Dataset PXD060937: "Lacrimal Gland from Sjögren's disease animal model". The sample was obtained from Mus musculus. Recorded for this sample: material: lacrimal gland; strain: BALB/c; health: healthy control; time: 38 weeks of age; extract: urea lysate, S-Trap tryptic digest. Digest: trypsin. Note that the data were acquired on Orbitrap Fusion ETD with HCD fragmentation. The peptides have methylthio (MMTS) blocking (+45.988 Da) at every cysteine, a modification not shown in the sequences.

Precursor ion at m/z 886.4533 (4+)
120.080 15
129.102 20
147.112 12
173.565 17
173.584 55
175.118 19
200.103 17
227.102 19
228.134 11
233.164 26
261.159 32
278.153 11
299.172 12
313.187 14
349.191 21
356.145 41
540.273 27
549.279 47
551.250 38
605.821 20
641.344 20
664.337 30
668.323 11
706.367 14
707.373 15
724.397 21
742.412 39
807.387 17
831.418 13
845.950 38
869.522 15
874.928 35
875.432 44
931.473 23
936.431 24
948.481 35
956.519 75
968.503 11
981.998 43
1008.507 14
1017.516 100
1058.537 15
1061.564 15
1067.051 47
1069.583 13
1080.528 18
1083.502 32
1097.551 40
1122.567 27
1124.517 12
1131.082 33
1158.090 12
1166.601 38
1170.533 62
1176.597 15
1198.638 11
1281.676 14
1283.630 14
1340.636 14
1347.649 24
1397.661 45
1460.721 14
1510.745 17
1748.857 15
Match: QSKPVTTPEEIAQVATISANGDKDIGNIISDAMK at M+1 (0.90)
Mods: none; From protein: 60 kDa heat shock protein, mitochondrial (Hspd1, P63038); Location: 158-191; Organism: Mus musculus; Stretches of unproven order: Q1-T7, P8-E9, A19-K23, G26-I28, S30-D31
Annotation:
- y1+, 147.11
- y2+, 278.15
- y3+, 349.19
- y5+, 551.25
- y6+, 664.34
- y9+, 948.48
- y10+, 1061.56
- y11+, 1176.60
- y16++, 831.42
- y17+, 1748.86
- y17++, 874.93
- y18++, 931.47
- y19++, 982.00
- y20++, 1017.52
- y21++, 1067.05
- y22++, 1131.08
- y23++, 1166.60
- b7+, 742.41
- b9+, 968.50
- b10+, 1097.55
- b10++, 549.28
- b11++, 605.82
- b12+, 1281.68
- b12++, 641.34
- y1-H2O+, 129.10
- y20-H2O++, 1008.51
- y21-NH3++, 1058.54
- y22-NH3++, 1122.57
- y23-NH3++, 1158.09
- b7-H2O+, 724.40
- b10-NH3+, 1080.53
- b10-H2O++, 540.27
- internal AQ, 200.10
- internal PE, 227.10
- internal QV, 228.13
- internal AQV, 299.17
- internal SKP, 313.19
- internal PEE, 356.15
- internal PEEIAQ, 668.32
- y17++ isotope, 875.43